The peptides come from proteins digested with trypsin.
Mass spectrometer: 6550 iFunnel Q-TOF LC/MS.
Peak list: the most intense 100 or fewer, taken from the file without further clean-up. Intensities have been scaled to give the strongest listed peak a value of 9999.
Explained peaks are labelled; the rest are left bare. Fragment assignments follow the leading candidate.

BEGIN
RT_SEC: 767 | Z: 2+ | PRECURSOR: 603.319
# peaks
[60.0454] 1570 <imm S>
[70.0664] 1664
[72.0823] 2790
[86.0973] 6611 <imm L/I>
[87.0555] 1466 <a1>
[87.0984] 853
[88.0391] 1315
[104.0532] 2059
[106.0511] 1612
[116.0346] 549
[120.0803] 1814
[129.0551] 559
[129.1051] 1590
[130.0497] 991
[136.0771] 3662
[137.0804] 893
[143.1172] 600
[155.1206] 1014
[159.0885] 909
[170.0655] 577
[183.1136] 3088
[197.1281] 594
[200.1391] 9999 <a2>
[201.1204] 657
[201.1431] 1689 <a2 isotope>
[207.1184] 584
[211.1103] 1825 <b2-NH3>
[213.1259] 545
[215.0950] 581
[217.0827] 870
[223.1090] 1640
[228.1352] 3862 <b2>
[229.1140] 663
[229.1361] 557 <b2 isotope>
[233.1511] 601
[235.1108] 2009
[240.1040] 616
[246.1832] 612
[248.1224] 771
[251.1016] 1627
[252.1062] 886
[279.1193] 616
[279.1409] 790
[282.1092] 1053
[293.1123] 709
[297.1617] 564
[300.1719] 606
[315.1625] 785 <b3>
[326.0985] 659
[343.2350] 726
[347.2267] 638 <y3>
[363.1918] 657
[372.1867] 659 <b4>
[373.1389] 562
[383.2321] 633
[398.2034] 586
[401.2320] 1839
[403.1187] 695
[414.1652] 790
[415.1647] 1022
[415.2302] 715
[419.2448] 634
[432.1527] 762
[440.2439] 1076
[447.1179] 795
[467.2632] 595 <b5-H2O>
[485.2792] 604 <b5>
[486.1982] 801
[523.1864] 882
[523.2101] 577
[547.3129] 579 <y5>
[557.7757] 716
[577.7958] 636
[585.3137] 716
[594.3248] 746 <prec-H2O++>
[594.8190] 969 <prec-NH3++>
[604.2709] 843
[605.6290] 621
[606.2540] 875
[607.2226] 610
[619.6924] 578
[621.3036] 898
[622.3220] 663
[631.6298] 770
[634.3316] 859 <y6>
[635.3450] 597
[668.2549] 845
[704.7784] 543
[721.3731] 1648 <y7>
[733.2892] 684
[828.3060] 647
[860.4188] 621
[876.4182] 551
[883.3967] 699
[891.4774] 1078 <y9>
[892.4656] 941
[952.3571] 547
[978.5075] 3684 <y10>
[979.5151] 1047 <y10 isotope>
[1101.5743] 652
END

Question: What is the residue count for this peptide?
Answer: A total of 12 residues.

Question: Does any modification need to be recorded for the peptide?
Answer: Nope.

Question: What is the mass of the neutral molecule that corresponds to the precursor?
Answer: Mass (neutral) 1204.623 Da, computed as (m/z − 1.00728) × 2.

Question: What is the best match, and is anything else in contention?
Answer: {"NLSGISSAESLK": "99%"}

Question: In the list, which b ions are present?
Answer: b2, b3, b4 and b5.

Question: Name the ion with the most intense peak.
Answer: m/z 200.1391 is due to a2, that is, the first 2 residues (NL), charge 1+, minus CO.